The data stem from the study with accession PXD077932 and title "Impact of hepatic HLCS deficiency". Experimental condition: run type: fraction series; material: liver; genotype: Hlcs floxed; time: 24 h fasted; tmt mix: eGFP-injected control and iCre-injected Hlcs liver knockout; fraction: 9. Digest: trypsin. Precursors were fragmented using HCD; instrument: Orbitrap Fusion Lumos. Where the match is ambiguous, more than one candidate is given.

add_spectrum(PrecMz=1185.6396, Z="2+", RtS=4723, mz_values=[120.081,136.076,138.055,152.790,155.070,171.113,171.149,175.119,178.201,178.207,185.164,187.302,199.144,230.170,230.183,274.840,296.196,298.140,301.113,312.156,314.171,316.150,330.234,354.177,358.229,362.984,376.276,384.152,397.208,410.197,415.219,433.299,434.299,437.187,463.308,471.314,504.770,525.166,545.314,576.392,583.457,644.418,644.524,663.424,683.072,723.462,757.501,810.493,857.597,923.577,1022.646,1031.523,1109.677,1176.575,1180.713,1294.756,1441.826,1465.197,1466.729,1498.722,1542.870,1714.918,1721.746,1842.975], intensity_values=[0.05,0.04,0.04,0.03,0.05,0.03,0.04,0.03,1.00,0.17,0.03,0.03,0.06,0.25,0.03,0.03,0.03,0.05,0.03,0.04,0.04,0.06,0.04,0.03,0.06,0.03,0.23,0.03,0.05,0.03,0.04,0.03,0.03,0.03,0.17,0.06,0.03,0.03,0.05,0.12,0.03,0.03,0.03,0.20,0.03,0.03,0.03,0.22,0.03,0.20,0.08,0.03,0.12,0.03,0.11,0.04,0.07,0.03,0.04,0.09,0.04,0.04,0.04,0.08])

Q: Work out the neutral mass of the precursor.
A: Subtract 1.00728 from the m/z and multiply the result by 2: 2369.265 Da.

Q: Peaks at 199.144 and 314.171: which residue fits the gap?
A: That is a gap of 115.027, so it matches aspartate (D) (residue mass 115.027).

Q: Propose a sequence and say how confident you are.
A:
* VVDTLGAGDTFNASVIFSLSK(+229.16), 0.99

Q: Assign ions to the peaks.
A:
230.170: cleaved tag
376.276: y1
810.493: y5
923.577: y6
663.424: y4
463.308: y2
576.392: y3
1109.677: y8
1180.713: y9
1842.975: y16
1022.646: y7
1441.826: y11
199.144: b2
316.150: internal VDT
397.208: b4-H2O
120.081: Imm-F
298.140: internal VDT-H2O
314.171: b3
171.149: a2
1714.918: y14
415.219: b4
1542.870: y12
1294.756: y10
301.113: internal GAGD
171.113: internal LG